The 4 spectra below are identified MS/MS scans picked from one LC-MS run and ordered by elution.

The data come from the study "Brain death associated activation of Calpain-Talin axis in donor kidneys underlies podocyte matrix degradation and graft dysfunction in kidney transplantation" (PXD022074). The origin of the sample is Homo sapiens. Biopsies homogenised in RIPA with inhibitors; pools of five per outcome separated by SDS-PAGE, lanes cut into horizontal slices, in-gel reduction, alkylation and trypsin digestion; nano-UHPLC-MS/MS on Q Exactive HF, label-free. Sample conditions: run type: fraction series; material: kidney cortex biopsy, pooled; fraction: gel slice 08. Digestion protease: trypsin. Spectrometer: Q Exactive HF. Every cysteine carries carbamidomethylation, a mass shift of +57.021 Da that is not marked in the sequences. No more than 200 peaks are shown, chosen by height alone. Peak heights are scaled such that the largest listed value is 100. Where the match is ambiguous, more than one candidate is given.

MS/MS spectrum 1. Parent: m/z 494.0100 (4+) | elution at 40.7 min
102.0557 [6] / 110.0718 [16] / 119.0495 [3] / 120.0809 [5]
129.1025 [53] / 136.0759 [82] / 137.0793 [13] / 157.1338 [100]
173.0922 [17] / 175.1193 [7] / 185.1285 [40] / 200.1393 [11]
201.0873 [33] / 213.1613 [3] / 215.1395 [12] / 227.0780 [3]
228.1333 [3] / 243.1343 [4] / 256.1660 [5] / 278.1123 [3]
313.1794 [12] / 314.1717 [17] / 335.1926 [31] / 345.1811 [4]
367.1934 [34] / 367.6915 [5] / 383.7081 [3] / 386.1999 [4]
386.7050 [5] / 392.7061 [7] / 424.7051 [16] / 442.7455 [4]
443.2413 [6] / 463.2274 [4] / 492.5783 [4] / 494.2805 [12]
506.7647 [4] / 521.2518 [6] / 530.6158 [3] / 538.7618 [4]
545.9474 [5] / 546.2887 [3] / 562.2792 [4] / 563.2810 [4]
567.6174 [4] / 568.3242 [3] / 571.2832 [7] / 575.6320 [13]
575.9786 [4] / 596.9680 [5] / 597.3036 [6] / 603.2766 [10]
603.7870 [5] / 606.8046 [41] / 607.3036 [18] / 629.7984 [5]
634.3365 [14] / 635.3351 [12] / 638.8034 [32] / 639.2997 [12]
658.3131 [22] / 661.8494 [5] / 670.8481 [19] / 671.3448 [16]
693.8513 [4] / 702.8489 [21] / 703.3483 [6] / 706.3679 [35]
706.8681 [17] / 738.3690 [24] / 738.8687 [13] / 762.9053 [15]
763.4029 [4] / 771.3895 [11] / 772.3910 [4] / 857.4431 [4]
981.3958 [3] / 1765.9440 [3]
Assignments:
102.0557  E immonium
157.1338  a2+
175.1193  y1+
185.1285  b2+
256.1660  b3+
314.1717  internal LAE
335.1926  y6-CH4SO++
367.1934  y6++
367.6915  y6++ M+1
392.7061  y7-CH4SO++
424.7051  y7++
506.7647  y9-CH4SO++
538.7618  y9++
571.2832  y10-CH4SO++
596.9680  y16+++
597.3036  y16+++ M+1
603.2766  y10++
606.8046  y11-CH4SO++
607.3036  y11-CH4SO++ M+1
629.7984  y11-H2O++
638.8034  y11++
639.2997  y11++ M+1
670.8481  y12-CH4SO++
671.3448  y12-CH4SO++ M+1
693.8513  y12-H2O++
702.8489  y12++
703.3483  y12++ M+1
706.3679  y13-CH4SO++
706.8681  y13-CH4SO++ M+1
738.3690  y13++
738.8687  y13++ M+1
Match: ALAEIAKAELDDTPM[Oxidation]RGR - 0.99
Share of listed intensity explained: 54%

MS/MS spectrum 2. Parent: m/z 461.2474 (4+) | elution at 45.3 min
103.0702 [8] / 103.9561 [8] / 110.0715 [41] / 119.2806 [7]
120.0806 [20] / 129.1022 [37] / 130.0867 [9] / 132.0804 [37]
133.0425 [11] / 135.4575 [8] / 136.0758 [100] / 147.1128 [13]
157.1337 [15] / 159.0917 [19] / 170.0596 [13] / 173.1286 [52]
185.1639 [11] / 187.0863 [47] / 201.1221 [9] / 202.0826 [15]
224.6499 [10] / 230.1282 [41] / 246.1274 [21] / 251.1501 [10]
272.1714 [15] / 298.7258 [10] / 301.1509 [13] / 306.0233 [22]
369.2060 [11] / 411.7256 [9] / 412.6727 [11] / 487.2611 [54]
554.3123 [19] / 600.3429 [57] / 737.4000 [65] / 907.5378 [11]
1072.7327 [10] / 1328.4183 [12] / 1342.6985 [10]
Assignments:
110.0715  H immonium
136.0758  Y immonium
159.0917  W immonium
202.0826  internal SN
230.1282  a2+
251.1501  internal IH
272.1714  y2+
369.2060  y6++
487.2611  y4+
554.3123  y9++
600.3429  y5+
737.4000  y6+
Match: AWYSNIKEIHITNPR - 0.90
Share of listed intensity explained: 50%

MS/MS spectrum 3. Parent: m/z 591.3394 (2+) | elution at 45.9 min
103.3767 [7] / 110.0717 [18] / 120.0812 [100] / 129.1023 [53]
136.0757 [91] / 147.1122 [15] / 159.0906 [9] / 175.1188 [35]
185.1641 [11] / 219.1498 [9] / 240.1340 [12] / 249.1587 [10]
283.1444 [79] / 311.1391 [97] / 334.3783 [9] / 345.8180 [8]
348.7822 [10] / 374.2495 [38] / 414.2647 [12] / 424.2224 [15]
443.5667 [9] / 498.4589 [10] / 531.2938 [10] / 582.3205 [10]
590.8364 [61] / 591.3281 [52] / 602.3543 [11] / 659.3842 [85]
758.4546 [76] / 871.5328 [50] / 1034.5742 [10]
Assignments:
120.0812  F immonium
129.1023  y1-H2O+
136.0757  Y immonium
147.1122  y1+
283.1444  a2+
311.1391  b2+
374.2495  y3+
424.2224  b3+
602.3543  y5+
659.3842  y6+
758.4546  y7+
871.5328  y8+
Match: FYLVGLDARK - 0.99
Share of listed intensity explained: 69%

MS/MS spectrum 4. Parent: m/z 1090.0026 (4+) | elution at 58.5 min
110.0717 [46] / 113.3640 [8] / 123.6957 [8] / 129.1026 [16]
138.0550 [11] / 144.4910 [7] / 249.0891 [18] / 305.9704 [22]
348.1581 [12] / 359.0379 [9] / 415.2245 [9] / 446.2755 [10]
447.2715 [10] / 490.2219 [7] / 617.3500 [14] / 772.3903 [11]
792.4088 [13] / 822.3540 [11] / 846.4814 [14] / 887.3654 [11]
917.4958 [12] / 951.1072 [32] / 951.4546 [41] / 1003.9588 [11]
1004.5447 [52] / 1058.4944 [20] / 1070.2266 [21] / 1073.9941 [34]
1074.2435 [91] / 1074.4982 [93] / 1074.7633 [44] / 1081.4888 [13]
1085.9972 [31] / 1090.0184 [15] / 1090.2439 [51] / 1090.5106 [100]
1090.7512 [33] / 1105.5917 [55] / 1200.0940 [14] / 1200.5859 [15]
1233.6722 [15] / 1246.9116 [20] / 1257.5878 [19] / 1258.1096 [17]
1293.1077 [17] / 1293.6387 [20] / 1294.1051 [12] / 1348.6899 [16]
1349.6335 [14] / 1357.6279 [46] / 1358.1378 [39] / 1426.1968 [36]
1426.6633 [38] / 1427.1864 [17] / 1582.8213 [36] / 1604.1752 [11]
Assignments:
110.0717  H immonium
249.0891  b2+
348.1581  b3+
415.2245  y7-NH3++
446.2755  y4+
617.3500  y11++
822.3540  b13++
846.4814  y7+
951.1072  y26+++
1004.5447  y9+
1073.9941  parent-CH4SO++++
1074.2435  parent-CH4SO++++ M+1
1074.4982  parent-CH4SO++++ M+2
1105.5917  y10+
1200.0940  y22++
1200.5859  y22++ M+1
1233.6722  y11+
1257.5878  y23++
1293.1077  y24++
1348.6899  y12+
1357.6279  y25++
1358.1378  y25++ M+1
1426.1968  y26++
1582.8213  y14+
Match: M[Oxidation]TVAHM[Oxidation]WFDNQIHEADTTENQSGVSFDKTSATWLALSR - 0.90
Share of listed intensity explained: 53%